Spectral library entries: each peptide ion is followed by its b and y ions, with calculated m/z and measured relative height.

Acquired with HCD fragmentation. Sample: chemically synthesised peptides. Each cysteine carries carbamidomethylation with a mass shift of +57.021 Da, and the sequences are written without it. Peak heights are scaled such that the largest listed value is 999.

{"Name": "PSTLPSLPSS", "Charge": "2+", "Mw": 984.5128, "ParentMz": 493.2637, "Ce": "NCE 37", "data": [[106.050, 60, "y1"], [185.092, 803, "b2"], [193.082, 219, "y2"], [286.140, 401, "b3"], [290.135, 999, "y3"], [399.224, 235, "b4"], [496.277, 21, "b5"], [583.309, 87, "b6"]]}

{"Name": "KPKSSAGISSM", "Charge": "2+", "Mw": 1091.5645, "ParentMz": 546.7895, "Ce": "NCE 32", "data": [[150.058, 962, "y1"], [226.155, 221, "b2"], [237.090, 983, "y2"], [324.122, 234, "y3"], [328.690, 29, "b7^2+"], [354.250, 49, "b3"], [385.232, 135, "b8^2+"], [428.748, 149, "b9^2+"], [472.264, 122, "b10^2+"], [599.351, 103, "b6"], [656.373, 414, "b7"], [769.457, 999, "b8"], [856.489, 561, "b9"], [867.424, 66, "y9"], [943.521, 218, "b10"], [964.477, 153, "y10"]]}

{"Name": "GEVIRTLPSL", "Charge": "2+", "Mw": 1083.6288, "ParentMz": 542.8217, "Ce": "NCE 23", "data": [[132.102, 64, "y1"], [187.071, 102, "b2"], [219.134, 25, "y2"], [286.140, 82, "b3"], [316.187, 810, "y3"], [385.232, 34, "b7^2+"], [399.224, 14, "b4"], [429.271, 24, "y4"], [433.758, 139, "b8^2+"], [449.790, 47, "y8^2+"], [477.274, 65, "b9^2+"], [530.318, 7, "y5"], [555.325, 43, "b5"], [656.373, 38, "b6"], [686.420, 87, "y6"], [769.457, 999, "b7"], [799.504, 159, "y7"], [898.572, 110, "y8"], [953.541, 127, "b9"]]}

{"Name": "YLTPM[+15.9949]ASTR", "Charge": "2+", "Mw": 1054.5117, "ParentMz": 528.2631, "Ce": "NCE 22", "data": [[175.119, 11, "y1"], [276.167, 9, "y2"], [277.155, 788, "b2"], [291.139, 9, "y5^2+"], [339.666, 628, "y6^2+"], [363.199, 19, "y3"], [378.202, 579, "b3"], [390.189, 845, "y7^2+"], [434.236, 27, "y4"], [446.731, 27, "y8^2+"], [581.271, 28, "y5"], [622.291, 5, "b5"], [678.324, 999, "y6"], [693.328, 8, "b6"], [779.372, 745, "y7"], [881.407, 1, "b8"], [892.456, 33, "y8"]]}

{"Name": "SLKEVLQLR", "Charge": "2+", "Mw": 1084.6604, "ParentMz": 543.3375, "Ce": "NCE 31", "data": [[175.119, 181, "y1"], [201.123, 126, "b2"], [288.203, 23, "y2"], [329.218, 48, "b3"], [416.262, 108, "y3"], [443.279, 859, "y7^2+"], [458.261, 181, "b4"], [499.821, 72, "y8^2+"], [529.346, 345, "y4"], [557.329, 77, "b5"], [628.414, 507, "y5"], [757.457, 999, "y6"], [885.552, 384, "y7"]]}